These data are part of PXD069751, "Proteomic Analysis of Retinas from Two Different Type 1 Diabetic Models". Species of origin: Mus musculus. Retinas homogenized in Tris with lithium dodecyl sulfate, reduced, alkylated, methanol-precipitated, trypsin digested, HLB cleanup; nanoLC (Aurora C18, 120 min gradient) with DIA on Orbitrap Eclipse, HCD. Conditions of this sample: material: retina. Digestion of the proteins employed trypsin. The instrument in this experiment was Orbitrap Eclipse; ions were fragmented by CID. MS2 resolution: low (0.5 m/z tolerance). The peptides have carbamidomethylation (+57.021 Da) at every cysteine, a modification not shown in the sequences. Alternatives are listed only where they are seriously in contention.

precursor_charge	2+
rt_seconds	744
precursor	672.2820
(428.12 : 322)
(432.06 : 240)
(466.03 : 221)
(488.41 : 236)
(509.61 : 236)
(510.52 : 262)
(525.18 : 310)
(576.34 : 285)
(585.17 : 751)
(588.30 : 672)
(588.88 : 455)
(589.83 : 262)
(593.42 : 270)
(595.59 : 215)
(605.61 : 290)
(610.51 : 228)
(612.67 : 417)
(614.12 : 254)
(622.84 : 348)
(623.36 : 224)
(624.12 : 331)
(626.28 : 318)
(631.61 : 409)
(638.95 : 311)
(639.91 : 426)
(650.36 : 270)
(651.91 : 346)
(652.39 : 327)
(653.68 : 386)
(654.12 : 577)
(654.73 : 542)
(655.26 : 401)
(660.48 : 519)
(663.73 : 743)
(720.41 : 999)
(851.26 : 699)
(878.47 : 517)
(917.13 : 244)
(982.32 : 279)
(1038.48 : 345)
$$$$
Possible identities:
1. SSMCSAPSSSGSAK, 0.90
Theoretical neutral mass: 1342.5493 Da | Intensity explained: 21% | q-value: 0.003 | Protein match: MTSS I-BAR domain containing 2 (Mtss2, F7D291) | Position in protein: 156-169 | Protein's organism: Mus musculus | Measured neutral mass: 1342.549 Da
Fragment assignments: 623.36 is y7, 720.41 is y8 +P, 878.47 is y10 +SA, 1038.48 is y11 +C, 466.03 is b4, 624.12 is b6 +SA, 982.32 is b10, 576.34 is y12-H2O(2+)